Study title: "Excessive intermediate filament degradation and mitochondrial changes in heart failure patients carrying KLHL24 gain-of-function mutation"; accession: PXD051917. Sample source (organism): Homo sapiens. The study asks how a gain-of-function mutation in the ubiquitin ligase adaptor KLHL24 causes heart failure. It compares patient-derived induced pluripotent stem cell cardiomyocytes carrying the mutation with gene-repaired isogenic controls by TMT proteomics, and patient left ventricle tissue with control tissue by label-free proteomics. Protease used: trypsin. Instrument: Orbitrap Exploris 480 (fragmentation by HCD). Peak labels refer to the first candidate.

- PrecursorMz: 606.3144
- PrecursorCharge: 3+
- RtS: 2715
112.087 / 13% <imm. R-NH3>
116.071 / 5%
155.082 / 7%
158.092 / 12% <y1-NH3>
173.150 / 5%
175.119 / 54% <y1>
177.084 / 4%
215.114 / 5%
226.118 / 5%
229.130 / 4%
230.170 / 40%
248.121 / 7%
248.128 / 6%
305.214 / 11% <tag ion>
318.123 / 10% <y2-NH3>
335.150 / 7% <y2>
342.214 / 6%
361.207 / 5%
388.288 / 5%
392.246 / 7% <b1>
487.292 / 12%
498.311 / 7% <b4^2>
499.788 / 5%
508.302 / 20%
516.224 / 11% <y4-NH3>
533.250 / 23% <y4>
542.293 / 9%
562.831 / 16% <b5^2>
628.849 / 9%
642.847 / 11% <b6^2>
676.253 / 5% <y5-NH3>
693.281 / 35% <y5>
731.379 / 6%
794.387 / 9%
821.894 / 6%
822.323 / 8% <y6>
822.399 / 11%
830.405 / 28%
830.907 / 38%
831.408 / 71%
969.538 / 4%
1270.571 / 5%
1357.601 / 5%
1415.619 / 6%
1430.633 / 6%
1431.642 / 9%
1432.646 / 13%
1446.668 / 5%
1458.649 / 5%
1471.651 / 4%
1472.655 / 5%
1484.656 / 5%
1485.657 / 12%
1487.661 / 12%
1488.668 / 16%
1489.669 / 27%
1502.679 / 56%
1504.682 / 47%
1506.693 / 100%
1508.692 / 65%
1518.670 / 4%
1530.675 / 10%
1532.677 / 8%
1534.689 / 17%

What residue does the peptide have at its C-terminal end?
R, arginine.

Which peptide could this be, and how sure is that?
[TMTpro]-SGNK[TMTpro]EC[Carbamidomethyl]PTC[Carbamidomethyl]R
Probability correct: 99%